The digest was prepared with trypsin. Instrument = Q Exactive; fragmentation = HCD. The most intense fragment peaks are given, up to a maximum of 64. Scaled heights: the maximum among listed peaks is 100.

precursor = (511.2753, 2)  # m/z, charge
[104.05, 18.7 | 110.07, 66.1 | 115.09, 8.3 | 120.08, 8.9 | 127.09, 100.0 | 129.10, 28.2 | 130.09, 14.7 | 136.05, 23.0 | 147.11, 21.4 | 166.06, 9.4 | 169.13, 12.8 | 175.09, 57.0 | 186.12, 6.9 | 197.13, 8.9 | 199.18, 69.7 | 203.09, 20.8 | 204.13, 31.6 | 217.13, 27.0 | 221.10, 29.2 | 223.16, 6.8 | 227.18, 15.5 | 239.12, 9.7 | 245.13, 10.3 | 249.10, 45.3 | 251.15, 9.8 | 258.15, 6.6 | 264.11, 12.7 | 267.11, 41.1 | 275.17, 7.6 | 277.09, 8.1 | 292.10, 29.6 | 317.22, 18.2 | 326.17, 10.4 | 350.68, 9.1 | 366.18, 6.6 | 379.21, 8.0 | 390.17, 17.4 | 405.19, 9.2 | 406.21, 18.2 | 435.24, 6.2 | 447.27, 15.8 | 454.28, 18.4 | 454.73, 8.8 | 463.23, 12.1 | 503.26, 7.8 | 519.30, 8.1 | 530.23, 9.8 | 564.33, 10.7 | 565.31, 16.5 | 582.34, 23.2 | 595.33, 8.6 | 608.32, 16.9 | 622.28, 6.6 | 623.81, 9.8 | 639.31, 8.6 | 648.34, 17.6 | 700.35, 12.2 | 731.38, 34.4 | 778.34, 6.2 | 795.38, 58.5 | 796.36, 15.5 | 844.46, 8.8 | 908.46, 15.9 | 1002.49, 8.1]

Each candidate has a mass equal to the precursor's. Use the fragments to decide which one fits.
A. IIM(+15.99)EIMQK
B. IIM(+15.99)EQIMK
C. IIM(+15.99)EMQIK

IIM(+15.99)EIMQK, option A.

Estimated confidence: very strong, 99%
Peak assignments: y1 147.11, y2 275.17, y3 406.21, y4 519.30, y5 648.34, y6 795.38, y7 908.46, y7^2+ 454.73, b2 227.18, b4 503.26, y1-18 129.10, y1-17 130.09, y2-17 258.15, y6-64 731.38, y6-17 778.34, y7-64 844.46, a2 199.18, IM(+15.99)E internal 390.17, imm(M) 104.05